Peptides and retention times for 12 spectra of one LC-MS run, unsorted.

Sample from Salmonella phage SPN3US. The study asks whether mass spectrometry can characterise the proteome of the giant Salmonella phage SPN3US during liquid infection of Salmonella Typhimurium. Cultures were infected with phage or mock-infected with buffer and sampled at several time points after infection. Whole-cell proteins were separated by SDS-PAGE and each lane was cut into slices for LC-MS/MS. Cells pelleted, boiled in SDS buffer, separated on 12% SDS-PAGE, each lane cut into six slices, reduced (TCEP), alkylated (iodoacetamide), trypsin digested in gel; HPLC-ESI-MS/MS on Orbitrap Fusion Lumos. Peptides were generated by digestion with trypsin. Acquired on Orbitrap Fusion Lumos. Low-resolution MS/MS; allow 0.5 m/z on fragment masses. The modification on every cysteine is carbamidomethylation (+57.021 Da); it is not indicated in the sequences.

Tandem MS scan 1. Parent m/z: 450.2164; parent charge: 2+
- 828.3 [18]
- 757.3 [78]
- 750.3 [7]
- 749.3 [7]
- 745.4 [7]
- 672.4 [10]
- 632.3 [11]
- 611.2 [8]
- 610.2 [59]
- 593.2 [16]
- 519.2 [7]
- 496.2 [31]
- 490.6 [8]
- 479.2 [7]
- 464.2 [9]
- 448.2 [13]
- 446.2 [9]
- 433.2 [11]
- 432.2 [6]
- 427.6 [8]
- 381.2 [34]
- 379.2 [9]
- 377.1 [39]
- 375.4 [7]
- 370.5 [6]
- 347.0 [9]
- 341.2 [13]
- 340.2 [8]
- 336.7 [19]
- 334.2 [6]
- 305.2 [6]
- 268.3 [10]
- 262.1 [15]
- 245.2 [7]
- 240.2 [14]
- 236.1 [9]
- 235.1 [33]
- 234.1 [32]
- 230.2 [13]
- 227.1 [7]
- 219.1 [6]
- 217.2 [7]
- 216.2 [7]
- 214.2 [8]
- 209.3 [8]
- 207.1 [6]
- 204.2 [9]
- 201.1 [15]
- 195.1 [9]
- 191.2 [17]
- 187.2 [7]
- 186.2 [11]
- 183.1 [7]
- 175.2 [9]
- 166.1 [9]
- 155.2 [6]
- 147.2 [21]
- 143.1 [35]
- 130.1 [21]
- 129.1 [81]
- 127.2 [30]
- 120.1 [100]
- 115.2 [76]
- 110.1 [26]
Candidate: AAFNDFSK
Estimated confidence: 0.99
Other candidates: none in contention
Ions assigned:
mz,ion
115.2,a2
120.1,Imm-F
129.1,y1-H2O
143.1,b2
147.2,y1
216.2,y2-H2O
234.1,y2
262.1,a3
379.2,y6 2+
381.2,y3
479.2,y4-NH3
496.2,y4
519.2,b5
610.2,y5
611.2,y5 13C
757.3,y6
828.3,y7
Recorded at 38.3 min

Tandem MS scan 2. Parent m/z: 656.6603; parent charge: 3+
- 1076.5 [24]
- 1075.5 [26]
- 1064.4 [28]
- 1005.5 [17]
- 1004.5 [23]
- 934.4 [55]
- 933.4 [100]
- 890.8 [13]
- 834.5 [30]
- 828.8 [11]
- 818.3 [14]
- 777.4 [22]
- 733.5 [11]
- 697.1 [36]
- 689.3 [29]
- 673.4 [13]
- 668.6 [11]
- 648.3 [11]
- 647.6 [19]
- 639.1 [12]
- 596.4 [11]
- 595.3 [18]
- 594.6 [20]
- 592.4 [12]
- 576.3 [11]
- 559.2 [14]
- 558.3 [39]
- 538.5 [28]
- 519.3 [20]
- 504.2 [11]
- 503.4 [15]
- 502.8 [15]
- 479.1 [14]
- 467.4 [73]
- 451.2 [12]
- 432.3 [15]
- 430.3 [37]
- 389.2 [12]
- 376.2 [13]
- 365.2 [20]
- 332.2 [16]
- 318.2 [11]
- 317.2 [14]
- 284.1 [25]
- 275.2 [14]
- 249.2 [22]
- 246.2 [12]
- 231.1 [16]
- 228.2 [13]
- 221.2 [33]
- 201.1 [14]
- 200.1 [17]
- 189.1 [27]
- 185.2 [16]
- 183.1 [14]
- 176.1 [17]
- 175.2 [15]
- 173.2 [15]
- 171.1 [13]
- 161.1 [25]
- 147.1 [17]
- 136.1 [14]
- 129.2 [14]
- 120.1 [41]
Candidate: TSLNCGFIAAPYDKPTGR
Estimated confidence: 0.99
Other candidates: none in contention
Ions assigned:
mz,ion
120.1,Imm-F
136.1,Imm-Y
161.1,a2
171.1,b2-H2O
175.2,y1
189.1,b2
284.1,b3-H2O
430.3,y4
467.4,y8 2+
502.8,y9 2+
538.5,y10 2+
558.3,y5
576.3,b5
648.3,b12 2+
668.6,y12 2+
673.4,y6
697.1,y13 2+
777.4,y14 2+
818.3,b15 2+ or y7-H2O
933.4,y8
934.4,y8 13C
1004.5,y9
1005.5,y9 13C
1075.5,y10
Recorded at 61.4 min

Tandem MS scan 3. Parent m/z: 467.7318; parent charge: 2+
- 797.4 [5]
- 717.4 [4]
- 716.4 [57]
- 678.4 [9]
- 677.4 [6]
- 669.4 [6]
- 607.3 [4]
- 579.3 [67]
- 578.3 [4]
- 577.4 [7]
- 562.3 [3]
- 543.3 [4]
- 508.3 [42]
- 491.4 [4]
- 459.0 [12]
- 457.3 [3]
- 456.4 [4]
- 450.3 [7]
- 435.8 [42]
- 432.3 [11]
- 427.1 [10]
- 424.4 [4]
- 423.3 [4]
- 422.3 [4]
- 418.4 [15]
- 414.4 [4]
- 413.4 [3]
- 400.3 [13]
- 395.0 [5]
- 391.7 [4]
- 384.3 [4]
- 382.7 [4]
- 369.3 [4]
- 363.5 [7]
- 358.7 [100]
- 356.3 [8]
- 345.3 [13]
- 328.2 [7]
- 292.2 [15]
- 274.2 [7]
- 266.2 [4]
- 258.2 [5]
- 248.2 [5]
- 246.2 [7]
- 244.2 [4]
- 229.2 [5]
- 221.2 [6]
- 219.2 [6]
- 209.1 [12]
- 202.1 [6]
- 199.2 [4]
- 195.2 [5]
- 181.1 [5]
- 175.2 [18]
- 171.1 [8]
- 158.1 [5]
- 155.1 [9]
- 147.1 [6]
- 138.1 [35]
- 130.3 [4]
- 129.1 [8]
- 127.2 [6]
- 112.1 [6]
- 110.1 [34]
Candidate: AM(+15.99)HAYGLR
Estimated confidence: 0.99
Other candidates: none in contention
Ions assigned:
mz,ion
110.1,Imm-H
158.1,y1-NH3
175.2,y1
219.2,b2
345.3,y3
356.3,b3
358.7,y6 2+
427.1,b4
432.3,y7 2+
459.0,precursor-H2O 2+
491.4,y4-NH3
508.3,y4
579.3,y5
716.4,y6
717.4,y6 13C
Recorded at 35.8 min

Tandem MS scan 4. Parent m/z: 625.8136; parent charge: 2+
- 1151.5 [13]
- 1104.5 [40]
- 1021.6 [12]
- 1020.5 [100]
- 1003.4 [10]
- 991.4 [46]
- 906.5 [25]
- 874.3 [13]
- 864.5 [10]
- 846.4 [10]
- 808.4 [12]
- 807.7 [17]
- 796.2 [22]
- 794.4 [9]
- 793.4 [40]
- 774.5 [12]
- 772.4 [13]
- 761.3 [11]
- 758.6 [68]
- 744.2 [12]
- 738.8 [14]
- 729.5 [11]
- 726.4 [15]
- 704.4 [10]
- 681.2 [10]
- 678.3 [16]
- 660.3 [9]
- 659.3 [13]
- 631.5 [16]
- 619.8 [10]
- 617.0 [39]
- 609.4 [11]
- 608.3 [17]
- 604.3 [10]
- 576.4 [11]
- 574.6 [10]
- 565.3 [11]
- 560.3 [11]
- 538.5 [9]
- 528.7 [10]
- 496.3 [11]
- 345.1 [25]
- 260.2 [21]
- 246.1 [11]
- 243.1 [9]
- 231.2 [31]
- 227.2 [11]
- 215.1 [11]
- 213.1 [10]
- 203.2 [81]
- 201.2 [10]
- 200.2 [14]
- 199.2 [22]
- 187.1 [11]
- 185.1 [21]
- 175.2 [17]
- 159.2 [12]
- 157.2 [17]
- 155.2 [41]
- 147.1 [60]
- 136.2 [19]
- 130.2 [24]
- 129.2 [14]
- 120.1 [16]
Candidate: VMNLDRFDLQ
Estimated confidence: 0.99
Other candidates: none in contention
Ions assigned:
mz,ion
120.1,Imm-F
147.1,y1
203.2,a2
213.1,b2-H2O
231.2,b2
243.1,y2-NH3
260.2,y2
345.1,b3
576.4,y9 2+
617.0,precursor-H2O 2+
678.3,y5
729.5,b6
793.4,y6
794.4,y6 13C
906.5,y7
991.4,b8
1020.5,y8
1021.6,y8 13C
1104.5,b9
1151.5,y9
Recorded at 69.3 min

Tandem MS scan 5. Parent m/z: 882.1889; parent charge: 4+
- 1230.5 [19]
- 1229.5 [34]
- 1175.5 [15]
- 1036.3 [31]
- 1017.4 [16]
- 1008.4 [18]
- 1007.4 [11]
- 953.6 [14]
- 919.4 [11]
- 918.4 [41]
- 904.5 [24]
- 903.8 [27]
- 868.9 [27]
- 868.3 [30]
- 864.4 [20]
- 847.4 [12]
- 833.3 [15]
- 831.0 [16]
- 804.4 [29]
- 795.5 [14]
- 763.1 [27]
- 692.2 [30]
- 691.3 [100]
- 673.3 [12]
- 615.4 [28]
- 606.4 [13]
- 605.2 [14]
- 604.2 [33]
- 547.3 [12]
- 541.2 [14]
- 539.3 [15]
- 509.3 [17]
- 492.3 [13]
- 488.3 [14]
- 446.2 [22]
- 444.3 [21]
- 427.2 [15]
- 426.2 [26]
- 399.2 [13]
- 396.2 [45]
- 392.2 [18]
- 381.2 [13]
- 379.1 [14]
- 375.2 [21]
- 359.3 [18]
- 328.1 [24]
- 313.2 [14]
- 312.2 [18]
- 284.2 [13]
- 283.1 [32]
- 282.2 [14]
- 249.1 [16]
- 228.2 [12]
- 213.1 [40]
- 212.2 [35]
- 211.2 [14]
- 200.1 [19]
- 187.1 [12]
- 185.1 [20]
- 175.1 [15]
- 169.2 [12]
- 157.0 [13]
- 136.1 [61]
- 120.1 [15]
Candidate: NPALITM(+15.99)FDRPTFSAGAVYIDPDVNISGTSPSR
Estimated confidence: 0.99
Other candidates: none in contention
Ions assigned:
mz,ion
120.1,Imm-F
136.1,Imm-Y
175.1,y1
212.2,b2
283.1,b3
359.3,y3
396.2,b4
446.2,y4
492.3,b5-NH3
509.3,b5
547.3,y5
604.2,y6
605.2,y6 13C
615.4,y12 2+
673.3,y7-H2O or y13 2+
691.3,y7
692.2,y7 13C
804.4,y8
868.3,b16 2+
903.8,b17 2+
904.5,b8
918.4,y9
919.4,y9 13C
953.6,b18 2+
1017.4,y10
1175.5,b10
1229.5,y12
1230.5,y12 13C
Recorded at 90.1 min

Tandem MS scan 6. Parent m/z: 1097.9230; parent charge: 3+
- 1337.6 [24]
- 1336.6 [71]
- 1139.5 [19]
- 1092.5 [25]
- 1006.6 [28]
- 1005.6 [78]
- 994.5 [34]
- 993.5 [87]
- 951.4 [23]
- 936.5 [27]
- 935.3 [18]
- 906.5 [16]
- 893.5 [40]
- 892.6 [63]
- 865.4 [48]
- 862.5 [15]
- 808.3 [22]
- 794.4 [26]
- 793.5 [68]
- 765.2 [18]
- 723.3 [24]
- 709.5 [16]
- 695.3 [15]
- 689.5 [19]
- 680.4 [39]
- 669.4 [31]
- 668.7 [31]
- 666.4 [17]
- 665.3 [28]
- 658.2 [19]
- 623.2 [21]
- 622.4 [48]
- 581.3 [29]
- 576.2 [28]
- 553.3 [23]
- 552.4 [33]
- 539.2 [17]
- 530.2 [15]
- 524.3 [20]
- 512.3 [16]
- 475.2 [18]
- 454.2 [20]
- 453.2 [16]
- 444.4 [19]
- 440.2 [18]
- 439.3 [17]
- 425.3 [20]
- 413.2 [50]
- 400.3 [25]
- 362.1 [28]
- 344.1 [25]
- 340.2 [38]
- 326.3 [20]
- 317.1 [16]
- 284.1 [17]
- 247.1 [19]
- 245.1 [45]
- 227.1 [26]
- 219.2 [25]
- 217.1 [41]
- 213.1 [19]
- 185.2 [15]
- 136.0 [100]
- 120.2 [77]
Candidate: VLPELLQVLPDAEYFVEPFVGAGSVFLNTK
Estimated confidence: 0.99
Other candidates: none in contention
Ions assigned:
mz,ion
120.2,Imm-F
136.0,Imm-Y
185.2,a2
213.1,b2
344.1,y3-H2O
362.1,y3
439.3,b4
475.2,y4
524.3,a5
552.4,b5
622.4,y5
623.2,y5 13C
665.3,b6
709.5,b13 2+
793.5,b7
794.4,b7 13C
808.3,y7
865.4,y8
892.6,b8
893.5,b8 13C
936.5,y9
993.5,y10
994.5,y10 13C
1005.6,b9
1006.6,b9 13C
1092.5,y11
1336.6,y13
1337.6,y13 13C
Recorded at 141.8 min

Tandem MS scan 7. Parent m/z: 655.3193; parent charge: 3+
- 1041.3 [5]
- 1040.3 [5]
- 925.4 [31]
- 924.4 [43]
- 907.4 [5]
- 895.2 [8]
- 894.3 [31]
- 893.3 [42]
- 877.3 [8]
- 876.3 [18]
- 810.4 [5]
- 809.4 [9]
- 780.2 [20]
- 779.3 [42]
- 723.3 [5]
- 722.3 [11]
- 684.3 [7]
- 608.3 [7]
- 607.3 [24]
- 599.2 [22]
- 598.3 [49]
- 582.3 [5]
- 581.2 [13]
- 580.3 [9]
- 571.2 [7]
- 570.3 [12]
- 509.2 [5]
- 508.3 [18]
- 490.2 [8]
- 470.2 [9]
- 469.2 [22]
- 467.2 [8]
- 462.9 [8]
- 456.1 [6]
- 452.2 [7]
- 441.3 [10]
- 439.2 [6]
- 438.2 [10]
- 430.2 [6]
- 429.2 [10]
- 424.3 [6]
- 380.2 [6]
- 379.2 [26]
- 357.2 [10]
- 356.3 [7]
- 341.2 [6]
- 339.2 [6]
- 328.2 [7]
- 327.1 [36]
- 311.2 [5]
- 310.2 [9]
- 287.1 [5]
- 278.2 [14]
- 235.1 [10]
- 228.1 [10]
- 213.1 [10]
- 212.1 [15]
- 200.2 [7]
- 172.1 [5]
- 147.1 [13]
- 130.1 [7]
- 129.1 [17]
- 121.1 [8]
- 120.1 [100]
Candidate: KLNIEPNDFNGDVETMK
Estimated confidence: 0.99
Other candidates: none in contention
Ions assigned:
mz,ion
120.1,Imm-F
129.1,y1-H2O
147.1,y1
235.1,b4 2+
278.2,y2
356.3,b3
379.2,y3
380.2,y3 13C
438.2,y8-H2O 2+
441.3,a4
452.2,b4-NH3
462.9,b8 2+
469.2,b4
470.2,b4 13C
490.2,y4-H2O
508.3,y4
509.2,y4 13C
570.3,a5
580.3,b5-H2O
581.2,b5-NH3
582.3,b5-NH3 13C
598.3,b5
599.2,b5 13C
607.3,y5
608.3,y5 13C
722.3,y6
723.3,y6 13C
779.3,y7
780.2,y7 13C
809.4,b7
810.4,b7 13C
876.3,y8-NH3
877.3,y8-NH3 13C
893.3,y8
907.4,b8-NH3
924.4,b8
925.4,b8 13C
1040.3,y9
Recorded at 61.3 min

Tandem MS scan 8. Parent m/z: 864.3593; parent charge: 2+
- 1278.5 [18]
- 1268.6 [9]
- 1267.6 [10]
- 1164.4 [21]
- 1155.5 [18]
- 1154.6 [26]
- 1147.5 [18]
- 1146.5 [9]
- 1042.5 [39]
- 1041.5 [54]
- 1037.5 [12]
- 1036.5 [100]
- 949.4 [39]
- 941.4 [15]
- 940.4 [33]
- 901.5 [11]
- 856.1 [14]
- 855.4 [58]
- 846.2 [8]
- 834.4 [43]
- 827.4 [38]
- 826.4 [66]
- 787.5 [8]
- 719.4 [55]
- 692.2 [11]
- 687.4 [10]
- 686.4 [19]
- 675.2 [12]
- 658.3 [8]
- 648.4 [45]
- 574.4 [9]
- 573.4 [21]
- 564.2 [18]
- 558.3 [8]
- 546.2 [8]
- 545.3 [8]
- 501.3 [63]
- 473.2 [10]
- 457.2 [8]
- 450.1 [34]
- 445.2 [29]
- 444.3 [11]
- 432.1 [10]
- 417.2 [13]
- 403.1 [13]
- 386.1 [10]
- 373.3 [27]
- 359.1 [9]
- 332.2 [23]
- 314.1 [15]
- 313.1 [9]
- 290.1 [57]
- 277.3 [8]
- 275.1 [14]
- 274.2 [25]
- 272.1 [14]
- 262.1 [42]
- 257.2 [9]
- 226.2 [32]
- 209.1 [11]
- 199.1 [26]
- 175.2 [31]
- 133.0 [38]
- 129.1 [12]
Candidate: CECNQSDDAFGAVVR
Estimated confidence: 0.99
Other candidates: none in contention
Ions assigned:
mz,ion
133.0,a1
175.2,y1
257.2,y2-NH3
262.1,a2
272.1,b2-H2O
274.2,y2
290.1,b2
373.3,y3
432.1,b3-H2O
444.3,y4
450.1,b3
501.3,y5
564.2,b4
648.4,y6
675.2,b5-NH3
692.2,b5
719.4,y7
834.4,y8
855.4,precursor-H2O 2+
949.4,y9
1036.5,y10
1037.5,y10 13C
1146.5,y11-H2O
1164.4,y11
1278.5,y12
Recorded at 48.9 min

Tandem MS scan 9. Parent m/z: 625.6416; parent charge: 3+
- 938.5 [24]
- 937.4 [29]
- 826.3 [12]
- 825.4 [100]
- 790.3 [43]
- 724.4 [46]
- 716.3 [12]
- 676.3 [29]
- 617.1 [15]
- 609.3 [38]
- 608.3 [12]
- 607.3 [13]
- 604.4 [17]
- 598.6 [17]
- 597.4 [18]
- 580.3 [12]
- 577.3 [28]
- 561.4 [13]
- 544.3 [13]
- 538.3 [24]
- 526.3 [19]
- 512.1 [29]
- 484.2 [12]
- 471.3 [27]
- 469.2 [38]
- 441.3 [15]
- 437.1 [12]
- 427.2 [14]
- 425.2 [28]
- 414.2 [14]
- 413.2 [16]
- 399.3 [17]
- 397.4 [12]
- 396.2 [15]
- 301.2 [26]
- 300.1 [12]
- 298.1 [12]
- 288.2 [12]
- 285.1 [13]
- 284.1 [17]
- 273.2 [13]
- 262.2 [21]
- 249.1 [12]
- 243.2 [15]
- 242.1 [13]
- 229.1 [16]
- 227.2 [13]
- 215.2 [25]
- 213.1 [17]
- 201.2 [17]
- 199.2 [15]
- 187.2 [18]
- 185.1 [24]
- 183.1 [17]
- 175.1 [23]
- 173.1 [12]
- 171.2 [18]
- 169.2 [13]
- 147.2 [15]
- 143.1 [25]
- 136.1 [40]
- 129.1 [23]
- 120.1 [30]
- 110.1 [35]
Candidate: HYLYVNM(+15.99)ITDALYSR
Estimated confidence: 0.99
Other candidates: none in contention
Ions assigned:
mz,ion
110.1,Imm-H
136.1,Imm-Y
175.1,y1
213.1,y3 2+
262.2,y2
273.2,a2
301.2,b2
413.2,y7 2+
425.2,y3
469.2,b7 2+
538.3,y4
577.3,b4
609.3,y5
676.3,b5
724.4,y6
790.3,b6
825.4,y7
826.3,y7 13C
937.4,b7
Recorded at 79.1 min

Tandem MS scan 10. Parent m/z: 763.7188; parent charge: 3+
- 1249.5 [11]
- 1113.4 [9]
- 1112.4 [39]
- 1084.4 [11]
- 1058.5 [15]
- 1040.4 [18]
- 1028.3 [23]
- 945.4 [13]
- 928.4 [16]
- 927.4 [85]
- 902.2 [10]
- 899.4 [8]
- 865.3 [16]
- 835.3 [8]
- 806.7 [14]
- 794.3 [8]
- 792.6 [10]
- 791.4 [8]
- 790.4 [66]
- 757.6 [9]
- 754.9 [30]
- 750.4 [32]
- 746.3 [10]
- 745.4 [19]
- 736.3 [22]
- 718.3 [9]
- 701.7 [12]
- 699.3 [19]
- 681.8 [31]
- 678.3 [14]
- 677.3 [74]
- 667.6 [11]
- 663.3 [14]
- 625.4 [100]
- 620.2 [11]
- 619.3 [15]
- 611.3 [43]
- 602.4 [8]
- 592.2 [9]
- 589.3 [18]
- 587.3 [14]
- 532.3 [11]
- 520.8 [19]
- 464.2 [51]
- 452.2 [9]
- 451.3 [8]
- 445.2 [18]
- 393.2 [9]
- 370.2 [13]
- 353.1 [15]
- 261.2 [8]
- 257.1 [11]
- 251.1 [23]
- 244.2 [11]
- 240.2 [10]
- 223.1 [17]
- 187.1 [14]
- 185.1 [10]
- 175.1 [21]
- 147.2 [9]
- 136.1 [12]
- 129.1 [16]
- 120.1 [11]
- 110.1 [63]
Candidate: GEIDDRESPLHIHLGQVMSR
Estimated confidence: 0.99
Other candidates: none in contention
Ions assigned:
mz,ion
110.1,Imm-H
175.1,y1
187.1,b2
393.2,y3
464.2,y8 2+
520.8,y9 2+
589.3,y10 2+
620.2,y5
625.4,b11 2+
677.3,y6
678.3,y6 13C
681.8,b12 2+
750.4,b13 2+
790.4,y7
791.4,y7 13C
806.7,b14 2+
835.3,b15 2+
899.4,b16 2+
902.2,b8
927.4,y8
928.4,y8 13C
1040.4,y9
1058.5,b19 2+
1112.4,b10
1113.4,b10 13C
1249.5,b11
Recorded at 63.9 min

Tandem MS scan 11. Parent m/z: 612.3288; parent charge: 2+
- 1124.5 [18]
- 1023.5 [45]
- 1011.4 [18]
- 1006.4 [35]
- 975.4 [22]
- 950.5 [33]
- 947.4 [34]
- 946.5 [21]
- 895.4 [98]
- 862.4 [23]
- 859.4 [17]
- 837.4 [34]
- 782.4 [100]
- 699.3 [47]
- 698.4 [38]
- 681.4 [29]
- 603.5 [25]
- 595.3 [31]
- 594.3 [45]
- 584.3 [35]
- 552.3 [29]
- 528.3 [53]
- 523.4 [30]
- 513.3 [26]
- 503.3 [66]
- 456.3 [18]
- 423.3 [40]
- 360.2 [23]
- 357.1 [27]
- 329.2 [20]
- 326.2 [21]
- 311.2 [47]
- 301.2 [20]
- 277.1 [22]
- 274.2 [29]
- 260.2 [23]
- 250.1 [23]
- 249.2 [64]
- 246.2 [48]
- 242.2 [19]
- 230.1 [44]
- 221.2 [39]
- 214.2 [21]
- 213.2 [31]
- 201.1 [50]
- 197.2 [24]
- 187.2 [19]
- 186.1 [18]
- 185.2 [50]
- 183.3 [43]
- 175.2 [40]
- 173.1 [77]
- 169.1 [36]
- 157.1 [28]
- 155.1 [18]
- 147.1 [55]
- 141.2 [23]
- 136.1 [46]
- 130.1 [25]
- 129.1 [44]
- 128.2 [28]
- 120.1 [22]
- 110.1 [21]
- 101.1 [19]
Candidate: VTQLTEEYLK
Estimated confidence: 0.99
Other candidates: none in contention
Ions assigned:
mz,ion
129.1,y1-H2O
136.1,Imm-Y
147.1,y1
173.1,a2
201.1,b2
242.2,y2-H2O
260.2,y2
301.2,a3
311.2,b3-H2O
329.2,b3
423.3,y3
552.3,y4
603.5,precursor-H2O 2+
681.4,y5
782.4,y6
895.4,y7
946.5,b8-H2O
1023.5,y8
1124.5,y9
Recorded at 50.2 min

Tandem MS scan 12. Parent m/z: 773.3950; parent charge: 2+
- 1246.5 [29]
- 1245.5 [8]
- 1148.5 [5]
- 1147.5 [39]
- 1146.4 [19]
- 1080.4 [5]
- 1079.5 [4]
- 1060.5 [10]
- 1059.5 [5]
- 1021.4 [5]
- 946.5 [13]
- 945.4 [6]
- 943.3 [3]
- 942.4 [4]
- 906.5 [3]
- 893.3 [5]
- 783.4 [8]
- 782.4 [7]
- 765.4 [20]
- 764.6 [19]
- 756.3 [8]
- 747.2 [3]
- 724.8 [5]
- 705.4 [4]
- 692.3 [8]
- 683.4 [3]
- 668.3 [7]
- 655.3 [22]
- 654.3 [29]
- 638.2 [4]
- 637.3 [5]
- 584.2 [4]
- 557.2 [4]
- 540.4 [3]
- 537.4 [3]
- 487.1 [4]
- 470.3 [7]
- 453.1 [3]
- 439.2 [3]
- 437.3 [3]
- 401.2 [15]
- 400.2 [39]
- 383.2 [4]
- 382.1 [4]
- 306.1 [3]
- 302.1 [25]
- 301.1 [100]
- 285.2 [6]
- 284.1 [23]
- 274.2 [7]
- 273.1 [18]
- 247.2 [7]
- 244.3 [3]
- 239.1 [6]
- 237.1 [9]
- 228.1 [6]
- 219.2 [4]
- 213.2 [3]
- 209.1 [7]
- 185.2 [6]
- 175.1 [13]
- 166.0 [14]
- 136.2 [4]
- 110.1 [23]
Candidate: YHVSNYQPSPVVR
Estimated confidence: 0.99
Other candidates: none in contention
Ions assigned:
mz,ion
110.1,Imm-H
175.1,y1
273.1,a2
284.1,b2-NH3
301.1,b2
382.1,b3-H2O
400.2,b3
453.1,y4-NH3
470.3,y4
487.1,b4
557.2,y5
584.2,b5-NH3
637.3,y6-NH3
654.3,y6
692.3,y12 2+
747.2,b6-NH3
764.6,precursor-H2O 2+
782.4,y7
945.4,y8
1146.4,y10
1245.5,y11
Recorded at 42.3 min